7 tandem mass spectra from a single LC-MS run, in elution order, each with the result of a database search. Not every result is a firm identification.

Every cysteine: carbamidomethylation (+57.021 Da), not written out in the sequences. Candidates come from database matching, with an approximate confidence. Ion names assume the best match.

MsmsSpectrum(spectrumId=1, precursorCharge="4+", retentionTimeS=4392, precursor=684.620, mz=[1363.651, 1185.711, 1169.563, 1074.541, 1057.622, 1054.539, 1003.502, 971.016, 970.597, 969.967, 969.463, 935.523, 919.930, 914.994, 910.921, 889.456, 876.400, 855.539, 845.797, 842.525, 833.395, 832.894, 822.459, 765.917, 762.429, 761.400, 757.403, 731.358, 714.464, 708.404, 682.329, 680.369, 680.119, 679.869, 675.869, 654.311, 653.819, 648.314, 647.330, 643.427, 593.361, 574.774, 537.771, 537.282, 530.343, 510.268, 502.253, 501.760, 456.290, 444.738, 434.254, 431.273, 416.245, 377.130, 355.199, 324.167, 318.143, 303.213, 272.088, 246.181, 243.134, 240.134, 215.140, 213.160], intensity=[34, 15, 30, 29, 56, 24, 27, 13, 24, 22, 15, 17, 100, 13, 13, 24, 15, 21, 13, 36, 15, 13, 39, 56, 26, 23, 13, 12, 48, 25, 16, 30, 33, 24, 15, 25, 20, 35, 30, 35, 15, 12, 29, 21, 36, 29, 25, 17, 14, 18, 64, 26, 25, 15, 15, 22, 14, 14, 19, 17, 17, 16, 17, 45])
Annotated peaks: 213.160 LV internal; 303.213 y2+; 324.167 b6-H2O++; 431.273 y3+; 444.738 b8-H2O++; 501.760 b9-H2O++; 502.253 b9-NH3++; 510.268 b5-H2O+; 530.343 y4+; 537.282 b10-H2O++; 537.771 b10-NH3++; 593.361 y10++; 643.427 y5+; 647.330 b6-H2O+; 648.314 b6-NH3+; 679.869 p-H2O++++; 680.119 p-NH3++++; 680.369 p-NH3++++ 13C; 708.404 y12++; 714.464 y6+; 757.403 y13-NH3++; 761.400 b7-NH3+; 765.917 y13++; 822.459 y14++; 842.525 y7+; 845.797 y22+++; 889.456 b8-NH3+; 914.994 y16++; 1003.502 b9-NH3+; 1057.622 y9+; 1074.541 b10-NH3+; 1185.711 y10+
Call: QASIQHIQNAIDTEKSQQALVQKR selected as M+1 - 80% or QASIQHIQ(deam)NAIDTEKSQQALVQKR - 5%
From protein: ATP synthase peripheral stalk subunit b, mitochondrial (ATP5PB, P24539)

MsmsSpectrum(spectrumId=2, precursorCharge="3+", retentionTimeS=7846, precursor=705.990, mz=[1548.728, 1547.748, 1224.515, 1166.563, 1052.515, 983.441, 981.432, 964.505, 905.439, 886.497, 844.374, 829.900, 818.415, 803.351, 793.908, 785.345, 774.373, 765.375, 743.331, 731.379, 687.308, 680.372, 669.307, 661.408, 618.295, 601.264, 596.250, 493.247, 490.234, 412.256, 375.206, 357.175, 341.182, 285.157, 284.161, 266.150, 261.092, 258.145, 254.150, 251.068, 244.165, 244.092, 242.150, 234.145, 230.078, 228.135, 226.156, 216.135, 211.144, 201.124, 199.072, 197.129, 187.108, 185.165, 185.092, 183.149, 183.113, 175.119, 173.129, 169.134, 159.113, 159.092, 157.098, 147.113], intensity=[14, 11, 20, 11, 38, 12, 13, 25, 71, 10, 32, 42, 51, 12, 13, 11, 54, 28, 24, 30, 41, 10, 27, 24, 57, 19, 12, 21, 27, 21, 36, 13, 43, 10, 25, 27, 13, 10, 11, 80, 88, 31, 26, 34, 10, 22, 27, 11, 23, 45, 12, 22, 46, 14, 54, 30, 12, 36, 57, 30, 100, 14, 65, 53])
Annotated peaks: 147.113 y1+; 159.113 a2+; 187.108 b2+; 226.156 y2-H2O+; 244.165 y2+; 258.145 b3+; 357.175 LQD internal; 375.206 y3+; 490.234 y4+; 601.264 y5-NH3+; 618.295 y5+; 731.379 y6+; 785.345 b8-H2O+; 803.351 b8+; 818.415 y7+; 905.439 y8+; 1052.515 y9+
Call: SVASNQSEMEFSSLQDMPK selected as M+1 - 90%
Mods: none; Matched intensity: 36%; From protein: Cell cycle and apoptosis regulator protein 2 (CCAR2, Q8N163); Order not fixed by the main ion series: S1-V2, S4-E8, M9-E10

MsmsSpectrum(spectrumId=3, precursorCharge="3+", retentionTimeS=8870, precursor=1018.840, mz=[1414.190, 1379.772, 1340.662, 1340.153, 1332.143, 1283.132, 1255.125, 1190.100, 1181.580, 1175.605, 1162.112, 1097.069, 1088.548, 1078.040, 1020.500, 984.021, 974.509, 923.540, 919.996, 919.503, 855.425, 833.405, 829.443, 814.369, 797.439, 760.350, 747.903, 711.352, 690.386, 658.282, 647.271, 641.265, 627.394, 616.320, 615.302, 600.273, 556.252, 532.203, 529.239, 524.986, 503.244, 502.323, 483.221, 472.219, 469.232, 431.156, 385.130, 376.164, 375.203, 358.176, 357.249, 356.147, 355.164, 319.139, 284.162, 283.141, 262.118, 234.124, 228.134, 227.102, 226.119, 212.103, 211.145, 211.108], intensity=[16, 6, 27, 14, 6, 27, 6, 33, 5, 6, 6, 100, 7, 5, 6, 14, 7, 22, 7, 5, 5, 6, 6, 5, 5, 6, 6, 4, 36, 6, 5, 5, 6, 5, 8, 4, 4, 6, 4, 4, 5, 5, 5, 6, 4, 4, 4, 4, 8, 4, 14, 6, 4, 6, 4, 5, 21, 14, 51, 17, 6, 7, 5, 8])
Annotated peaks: 211.108 b2-NH3+; 211.145 PL internal; 226.119 QP internal; 227.102 EP internal; 228.134 b2+; 234.124 NF-CO internal; 262.118 NF internal; 319.139 FNG internal; 356.147 EPE internal; 358.176 b3-NH3+; 375.203 b3+; 376.164 NFN internal; 469.232 PEEL internal; 472.219 b4-NH3+; 529.239 b5-NH3+; 600.273 PEELM internal; 627.394 y5+; 658.282 b6-NH3+; 690.386 y11++; 747.903 y12++; 797.439 y13++; 919.503 y15++; 923.540 y8+; 984.021 y16++; 1088.548 y18-NH3++; 1097.069 y18++; 1181.580 y20-NH3++; 1190.100 y20++; 1283.132 y22++; 1340.153 y23++; 1340.662 y23++ 13C; 1379.772 y11+
Call: LNFNGEGEPEELMVDNWRPAQPLKNR selected as M+1 - 80% or LNFN(deam)GEGEPEELMVDNWRPAQPLKNR - 10%
From protein: Carbonic anhydrase 2 (CA2, P00918)

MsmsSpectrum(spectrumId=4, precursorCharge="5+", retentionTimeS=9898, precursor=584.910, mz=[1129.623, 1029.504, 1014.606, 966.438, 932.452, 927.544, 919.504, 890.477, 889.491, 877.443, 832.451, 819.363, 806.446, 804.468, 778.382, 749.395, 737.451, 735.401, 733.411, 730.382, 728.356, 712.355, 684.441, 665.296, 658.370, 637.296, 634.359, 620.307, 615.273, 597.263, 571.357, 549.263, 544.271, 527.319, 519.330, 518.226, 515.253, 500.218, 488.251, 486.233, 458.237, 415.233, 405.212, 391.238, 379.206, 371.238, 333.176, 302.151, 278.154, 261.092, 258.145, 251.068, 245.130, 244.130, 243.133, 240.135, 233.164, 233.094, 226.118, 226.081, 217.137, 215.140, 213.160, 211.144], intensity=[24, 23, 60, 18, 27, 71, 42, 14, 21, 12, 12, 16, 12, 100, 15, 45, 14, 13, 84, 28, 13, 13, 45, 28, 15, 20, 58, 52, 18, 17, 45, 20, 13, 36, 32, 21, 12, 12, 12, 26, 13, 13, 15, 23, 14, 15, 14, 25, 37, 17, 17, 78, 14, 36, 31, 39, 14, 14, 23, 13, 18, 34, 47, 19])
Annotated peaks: 213.160 b2+; 278.154 y2+; 302.151 FPG internal; 391.238 y3+; 405.212 KEF internal; 415.233 PGFL internal; 488.251 DKIM internal; 518.226 MEKE internal; 519.330 y4+; 634.359 y5+; 730.382 b6+; 804.468 y7+; 877.443 b7+; 1014.606 y9+; 1129.623 y10+
Call: VLMEKEFPGFLEN(deam)QKDPLAVDKIMK - 55% or VLMEKEFPGFLENQ(deam)KDPLAVDKIMK - 30% or VLMEKEFPGFLENQKDPLAVDKIMK selected as M+1 - 5%
From protein: Protein S100-A10 (S100A10, P60903)

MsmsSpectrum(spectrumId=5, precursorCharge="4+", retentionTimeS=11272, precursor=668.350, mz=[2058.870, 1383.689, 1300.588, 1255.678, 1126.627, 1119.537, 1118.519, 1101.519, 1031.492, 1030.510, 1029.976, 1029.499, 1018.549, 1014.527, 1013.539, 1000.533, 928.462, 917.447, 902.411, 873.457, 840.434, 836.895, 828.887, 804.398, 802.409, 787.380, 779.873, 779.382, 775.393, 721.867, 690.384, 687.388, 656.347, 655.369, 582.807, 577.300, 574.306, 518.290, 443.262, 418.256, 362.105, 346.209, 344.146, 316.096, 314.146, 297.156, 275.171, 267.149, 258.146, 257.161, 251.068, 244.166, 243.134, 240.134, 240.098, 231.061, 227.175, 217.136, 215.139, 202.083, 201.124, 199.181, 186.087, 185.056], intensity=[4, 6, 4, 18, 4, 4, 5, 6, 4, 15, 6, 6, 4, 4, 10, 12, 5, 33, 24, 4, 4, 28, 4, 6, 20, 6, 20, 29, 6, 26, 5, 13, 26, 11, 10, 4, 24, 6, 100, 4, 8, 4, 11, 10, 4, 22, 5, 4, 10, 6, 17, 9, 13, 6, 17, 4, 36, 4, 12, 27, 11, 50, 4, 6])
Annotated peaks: 186.087 QG internal; 199.181 a2+; 215.139 IE-CO internal; 227.175 b2+; 231.061 DD internal; 243.134 IE internal; 257.161 y2-H2O+; 258.146 y2-NH3+; 275.171 y2+; 297.156 PAQ internal; 314.146 QGQ internal; 344.146 IDD internal; 346.209 y3+; 443.262 y4+; 574.306 y5+; 687.388 y6+; 802.409 y7+; 840.434 b7-NH3+; 917.447 y8+; 1013.539 b8+; 1030.510 y9+; 1126.627 b9+; 1255.678 b10+
Call: LLIEMEQRLEQGQAIDDLMPAQK selected as M+1 - 90%
Mods: none; Matched intensity: 51%; From protein: Creatine kinase B-type (CKB, P12277); Order not fixed by the main ion series: I3-R8, Q11-A14, Q22-K23

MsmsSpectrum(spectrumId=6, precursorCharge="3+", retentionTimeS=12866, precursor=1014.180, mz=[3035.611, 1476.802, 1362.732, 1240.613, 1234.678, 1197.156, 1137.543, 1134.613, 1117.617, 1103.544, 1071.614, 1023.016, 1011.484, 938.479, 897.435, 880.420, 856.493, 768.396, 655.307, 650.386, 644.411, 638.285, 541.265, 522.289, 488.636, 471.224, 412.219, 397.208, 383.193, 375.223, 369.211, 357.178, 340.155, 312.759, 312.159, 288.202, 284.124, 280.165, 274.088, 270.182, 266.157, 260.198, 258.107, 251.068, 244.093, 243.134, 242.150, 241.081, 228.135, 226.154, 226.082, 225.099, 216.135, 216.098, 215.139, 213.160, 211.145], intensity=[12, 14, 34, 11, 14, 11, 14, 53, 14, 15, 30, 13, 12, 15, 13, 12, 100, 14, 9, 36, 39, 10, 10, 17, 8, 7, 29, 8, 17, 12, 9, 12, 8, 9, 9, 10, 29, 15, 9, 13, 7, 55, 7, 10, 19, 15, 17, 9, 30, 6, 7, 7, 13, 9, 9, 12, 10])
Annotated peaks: 228.135 b2+; 260.198 y2+; 357.178 ENL internal; 375.223 y3+; 412.219 PTVN internal; 522.289 y4+; 541.265 PTVNE internal; 650.386 y5+; 655.307 PTVNEN internal; 768.396 b7+; 1023.016 y16++; 1134.613 y9+; 1362.732 y11+
Call: NIPTVNENLENYYLEVNQLEKFDIK selected as M+1 - 45% or NIPTVNEN(deam)LENYYLEVNQLEKFDIK - 25% or NIPTVN(deam)ENLENYYLEVNQLEKFDIK - 10%
From protein: Lumican (LUM, P51884)

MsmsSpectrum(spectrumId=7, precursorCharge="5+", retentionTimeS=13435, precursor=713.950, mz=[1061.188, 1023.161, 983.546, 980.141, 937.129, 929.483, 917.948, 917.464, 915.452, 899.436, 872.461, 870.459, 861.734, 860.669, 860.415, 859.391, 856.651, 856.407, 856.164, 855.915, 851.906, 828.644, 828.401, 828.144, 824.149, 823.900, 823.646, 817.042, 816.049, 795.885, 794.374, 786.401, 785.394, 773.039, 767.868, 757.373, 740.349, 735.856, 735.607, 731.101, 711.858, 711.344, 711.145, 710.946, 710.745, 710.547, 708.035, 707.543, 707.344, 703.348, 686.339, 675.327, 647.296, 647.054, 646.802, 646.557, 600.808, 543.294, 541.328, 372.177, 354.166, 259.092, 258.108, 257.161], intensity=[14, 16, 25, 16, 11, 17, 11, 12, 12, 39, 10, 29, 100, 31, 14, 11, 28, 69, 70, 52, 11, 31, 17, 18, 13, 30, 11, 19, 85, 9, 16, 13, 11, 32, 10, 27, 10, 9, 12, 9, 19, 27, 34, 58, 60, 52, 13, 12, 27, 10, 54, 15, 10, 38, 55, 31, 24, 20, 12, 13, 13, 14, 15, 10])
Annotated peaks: 257.161 b2+; 354.166 ELE-H2O internal; 372.177 ELE internal; 543.294 y9++; 600.808 y10++; 686.339 y17+++; 703.348 b17+++; 710.547 p-NH3^5; 710.745 p-NH3^5 13C; 710.946 p-NH3^5 13C2; 711.145 p-NH3^5 13C3; 740.349 b6-NH3+; 757.373 b6+; 773.039 y19+++; 794.374 y13++; 816.049 y20+++; 860.415 b14-NH3++; 861.734 y21+++; 870.459 b7+; 872.461 y7+; 899.436 y22+++; 929.483 y8+; 937.129 y23+++; 980.141 y24+++; 983.546 b8+; 1023.161 y25+++
Call: KQELEEILHEMEARLEEEEDRGQQLQAER - 99%
Mods: none; Matched intensity: 49%; From protein: Myosin-11 (MYH11, P35749); Order not fixed by the main ion series: K1-Q2, E3-L4, M11-E12, A13-E16, Q23-R29

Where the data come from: The sample originates from Homo sapiens. Sample details: material: colon mucosa biopsy (sigmoid); clinical group: ulcerative colitis (non-inflamed tissue); method: nanoLC C18, Q Exactive Plus, positive DDA, label-free. Peptides were generated by digestion with trypsin. Tandem mass spectra were obtained by HCD.